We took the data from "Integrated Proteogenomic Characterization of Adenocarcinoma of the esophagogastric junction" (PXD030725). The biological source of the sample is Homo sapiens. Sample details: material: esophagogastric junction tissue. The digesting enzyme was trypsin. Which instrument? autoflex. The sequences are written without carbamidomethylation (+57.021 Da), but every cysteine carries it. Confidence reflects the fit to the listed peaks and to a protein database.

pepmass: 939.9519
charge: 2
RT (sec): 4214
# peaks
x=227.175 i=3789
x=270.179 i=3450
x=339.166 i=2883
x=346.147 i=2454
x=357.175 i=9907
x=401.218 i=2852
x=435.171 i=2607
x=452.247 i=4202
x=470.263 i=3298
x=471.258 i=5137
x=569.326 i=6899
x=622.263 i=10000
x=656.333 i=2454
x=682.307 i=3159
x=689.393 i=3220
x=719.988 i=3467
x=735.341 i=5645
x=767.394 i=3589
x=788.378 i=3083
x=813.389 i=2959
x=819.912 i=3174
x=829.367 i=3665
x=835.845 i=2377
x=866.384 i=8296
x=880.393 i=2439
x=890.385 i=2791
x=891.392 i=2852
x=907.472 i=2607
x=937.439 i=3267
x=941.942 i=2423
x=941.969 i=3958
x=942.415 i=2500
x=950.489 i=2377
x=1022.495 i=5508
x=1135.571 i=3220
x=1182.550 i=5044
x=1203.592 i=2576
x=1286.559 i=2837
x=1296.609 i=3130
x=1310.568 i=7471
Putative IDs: {"ENLLVEDSLMIECSAR": "90%"}
PTMs: only the fixed ones
Calculated monoisotopic mass: 1877.8863 Da
Intensity explained: 39%
Bonds covered: 7 of 15
From protein: Heat shock 70 kDa protein 14 (HSPA14, Q0VDF9)
Protein positions: 382-397
Measured neutral mass: 1877.889 Da
Stretches of unproven order: E1-L3, E6-D7, S8-L9, E12-R16
Fragment ions: 622.263 y5+; 735.341 y6+; 866.384 y7+; 1310.568 y11+; 357.175 b3+; 470.263 b4+; 569.326 b5+; 813.389 b7+; 339.166 b3-H2O+; 452.247 b4-H2O+